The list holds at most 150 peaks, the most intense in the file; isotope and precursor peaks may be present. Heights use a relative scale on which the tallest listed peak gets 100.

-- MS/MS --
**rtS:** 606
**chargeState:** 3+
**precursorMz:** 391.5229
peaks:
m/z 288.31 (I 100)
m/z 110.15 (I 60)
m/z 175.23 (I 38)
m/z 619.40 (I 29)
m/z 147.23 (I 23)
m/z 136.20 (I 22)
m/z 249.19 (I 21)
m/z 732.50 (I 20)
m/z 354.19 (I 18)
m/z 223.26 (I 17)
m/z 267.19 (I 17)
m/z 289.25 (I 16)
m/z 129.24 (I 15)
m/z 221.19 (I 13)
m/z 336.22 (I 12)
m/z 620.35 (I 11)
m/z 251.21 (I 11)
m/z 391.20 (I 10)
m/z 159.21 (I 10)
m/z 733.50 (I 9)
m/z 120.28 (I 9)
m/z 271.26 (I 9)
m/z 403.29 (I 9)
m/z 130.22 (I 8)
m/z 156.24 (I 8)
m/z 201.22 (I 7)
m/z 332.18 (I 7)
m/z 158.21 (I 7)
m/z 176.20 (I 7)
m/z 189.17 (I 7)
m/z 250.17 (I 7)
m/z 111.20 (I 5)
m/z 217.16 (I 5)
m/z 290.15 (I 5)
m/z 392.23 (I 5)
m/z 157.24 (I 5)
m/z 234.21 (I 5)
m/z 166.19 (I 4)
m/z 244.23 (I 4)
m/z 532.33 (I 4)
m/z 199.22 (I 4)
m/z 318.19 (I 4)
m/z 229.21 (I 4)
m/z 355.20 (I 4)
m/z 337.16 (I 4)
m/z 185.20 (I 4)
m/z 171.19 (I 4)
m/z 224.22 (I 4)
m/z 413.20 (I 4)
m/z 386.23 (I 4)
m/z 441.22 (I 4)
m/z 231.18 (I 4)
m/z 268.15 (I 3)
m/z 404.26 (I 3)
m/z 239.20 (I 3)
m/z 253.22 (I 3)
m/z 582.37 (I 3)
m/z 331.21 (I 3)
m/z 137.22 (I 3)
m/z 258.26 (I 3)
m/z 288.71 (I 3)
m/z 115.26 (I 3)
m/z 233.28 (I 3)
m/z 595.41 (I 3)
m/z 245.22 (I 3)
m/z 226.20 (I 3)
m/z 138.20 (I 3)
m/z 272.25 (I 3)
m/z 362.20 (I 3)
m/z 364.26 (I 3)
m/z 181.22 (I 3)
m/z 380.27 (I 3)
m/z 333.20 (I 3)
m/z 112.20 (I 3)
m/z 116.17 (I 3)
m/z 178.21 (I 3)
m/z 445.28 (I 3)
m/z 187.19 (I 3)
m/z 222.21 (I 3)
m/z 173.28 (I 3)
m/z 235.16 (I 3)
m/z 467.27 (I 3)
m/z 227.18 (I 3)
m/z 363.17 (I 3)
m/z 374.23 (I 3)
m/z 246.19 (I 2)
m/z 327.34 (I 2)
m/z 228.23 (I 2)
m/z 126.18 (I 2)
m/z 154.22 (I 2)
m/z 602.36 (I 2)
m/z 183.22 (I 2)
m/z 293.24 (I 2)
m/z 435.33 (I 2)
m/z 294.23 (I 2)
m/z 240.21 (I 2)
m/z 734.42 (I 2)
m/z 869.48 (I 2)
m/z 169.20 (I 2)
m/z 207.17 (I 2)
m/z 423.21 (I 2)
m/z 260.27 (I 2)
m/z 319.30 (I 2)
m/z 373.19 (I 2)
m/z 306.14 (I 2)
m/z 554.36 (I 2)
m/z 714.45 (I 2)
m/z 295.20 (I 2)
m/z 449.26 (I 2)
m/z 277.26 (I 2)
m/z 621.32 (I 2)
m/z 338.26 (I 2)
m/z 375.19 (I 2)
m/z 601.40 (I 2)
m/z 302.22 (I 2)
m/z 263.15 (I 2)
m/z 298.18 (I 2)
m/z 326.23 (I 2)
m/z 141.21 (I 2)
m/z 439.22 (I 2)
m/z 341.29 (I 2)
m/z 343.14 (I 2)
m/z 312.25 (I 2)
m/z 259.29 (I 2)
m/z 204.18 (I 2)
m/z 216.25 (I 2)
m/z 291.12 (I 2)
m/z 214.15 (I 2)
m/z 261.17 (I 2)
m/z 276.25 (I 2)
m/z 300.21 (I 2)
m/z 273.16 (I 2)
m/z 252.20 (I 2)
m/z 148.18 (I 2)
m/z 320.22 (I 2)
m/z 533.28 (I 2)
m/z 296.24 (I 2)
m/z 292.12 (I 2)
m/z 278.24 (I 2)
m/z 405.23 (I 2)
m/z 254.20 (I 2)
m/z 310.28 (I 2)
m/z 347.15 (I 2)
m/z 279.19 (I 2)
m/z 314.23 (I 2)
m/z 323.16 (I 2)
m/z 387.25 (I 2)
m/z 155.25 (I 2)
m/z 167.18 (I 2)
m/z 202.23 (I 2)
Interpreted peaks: 175.23 (y1 +R); 288.31 (y2 +L); 403.29 (y3 +D); 532.33 (y4 +E); 619.40 (y5 +S); 732.50 (y6 +I); 869.48 (y7 +H); 441.22 (b4); 221.19 (b4^2+); 554.36 (b5 +I); 271.26 (y2-NH3); 147.23 (a2); 110.15 (immonium H); 404.26 (y3 isotope); 533.28 (y4 isotope); 620.35 (y5 isotope); 733.50 (y6 isotope)
Top hit: SSEHISEDLR
Certainty: 99%
Formula: C47H77N15O20 | Calculated mass: 1171.5469 Da | Error: -0.1 ppm | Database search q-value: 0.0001 | Protein's organism: Apis mellifera | Residues whose order the peaks leave open: S1-E3

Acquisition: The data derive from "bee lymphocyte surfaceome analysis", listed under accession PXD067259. Organism(s): Apis mellifera. The sample: material: hemocytes; extract: cell-surface tryptic shaving peptides. enzyme=trypsin. The spectra come from Orbitrap Exploris 240, and fragmentation was by HCD. The fragment scans are low resolution (about ±0.5 m/z).